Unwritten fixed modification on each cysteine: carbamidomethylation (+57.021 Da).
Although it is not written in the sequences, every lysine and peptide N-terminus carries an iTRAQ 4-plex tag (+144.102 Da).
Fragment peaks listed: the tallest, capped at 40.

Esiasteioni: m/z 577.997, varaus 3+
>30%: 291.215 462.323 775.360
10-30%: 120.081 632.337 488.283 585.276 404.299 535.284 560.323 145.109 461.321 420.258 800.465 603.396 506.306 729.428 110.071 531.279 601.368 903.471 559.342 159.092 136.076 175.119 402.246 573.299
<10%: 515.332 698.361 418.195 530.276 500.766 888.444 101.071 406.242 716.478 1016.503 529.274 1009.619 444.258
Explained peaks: 291.215 -> y1 +K, 420.258 -> y2 +E, 535.284 -> y3 +D, 488.283 -> b3 +TIE, 601.368 -> b4 +I, 729.428 -> b5 +Q, 800.465 -> b6 +A, 402.246 -> y2-H2O, 101.071 -> imm Q, 145.109 -> tag ion
Call: TIEIQAVNALDEK [98%]
Modifications: only the fixed ones; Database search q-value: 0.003; Source protein: Leucine zipper transcription factor-like protein 1 (Lztfl1, Q9JHQ5); Taxon: Mus musculus; Order taken from the database: T1-E3, V7-L10
Looks chimeric with: LDAESDLQLAQIK [z=3] - 404.299 -> y2, 444.258 -> b3, 573.299 -> b4, 603.396 -> y4, 716.478 -> y5, 775.360 -> b6, 888.444 -> b7, 1016.503 -> b8

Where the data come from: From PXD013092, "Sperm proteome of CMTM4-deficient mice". The material is from Mus musculus. Sample conditions: material: sperm; itraq mix: Cmtm4 knockout and wild type. Digestion protease: trypsin. Instrument | Q Exactive.